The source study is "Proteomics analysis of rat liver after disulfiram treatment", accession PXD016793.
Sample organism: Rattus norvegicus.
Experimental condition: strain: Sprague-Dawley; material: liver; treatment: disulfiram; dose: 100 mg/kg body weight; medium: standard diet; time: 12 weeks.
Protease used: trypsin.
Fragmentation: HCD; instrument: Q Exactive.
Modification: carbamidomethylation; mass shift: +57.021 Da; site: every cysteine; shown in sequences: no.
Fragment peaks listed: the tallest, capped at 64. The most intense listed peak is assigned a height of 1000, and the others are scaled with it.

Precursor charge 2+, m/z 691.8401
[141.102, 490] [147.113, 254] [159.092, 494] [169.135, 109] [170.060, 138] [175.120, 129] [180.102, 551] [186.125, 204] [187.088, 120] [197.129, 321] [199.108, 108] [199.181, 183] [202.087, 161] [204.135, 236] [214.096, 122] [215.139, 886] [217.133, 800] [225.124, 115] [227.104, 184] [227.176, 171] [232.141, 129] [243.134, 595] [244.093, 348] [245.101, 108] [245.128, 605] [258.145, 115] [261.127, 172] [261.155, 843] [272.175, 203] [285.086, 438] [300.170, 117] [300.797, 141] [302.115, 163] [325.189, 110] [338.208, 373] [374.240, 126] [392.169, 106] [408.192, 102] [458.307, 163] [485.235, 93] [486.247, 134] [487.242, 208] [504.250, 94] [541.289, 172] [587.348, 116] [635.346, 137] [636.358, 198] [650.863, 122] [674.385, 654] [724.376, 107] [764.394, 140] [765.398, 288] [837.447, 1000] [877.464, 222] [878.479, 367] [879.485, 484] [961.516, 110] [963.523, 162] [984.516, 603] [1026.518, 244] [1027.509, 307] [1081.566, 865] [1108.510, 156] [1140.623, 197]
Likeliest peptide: WDPFYSEILGR
Confidence in the match: very strong, 99%
Could also be: none found
Chemical formula: C66H91N15O18 | Calculated monoisotopic mass: 1381.6667 Da | Precursor error: -0.7 ppm | Intensity explained: 26% | Cleavages seen: 8 of 10 | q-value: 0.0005 | Measured neutral mass: 1381.666 Da
Assignments:
* 159.09 = imm(W)
* 175.12 = y1
* 232.14 = y2
* 302.12 = b2
* 408.19 = internal PFY
* 458.31 = y4
* 541.29 = y9²⁺
* 587.35 = y5
* 674.39 = y6
* 837.45 = y7
* 984.52 = y8
* 1081.57 = y9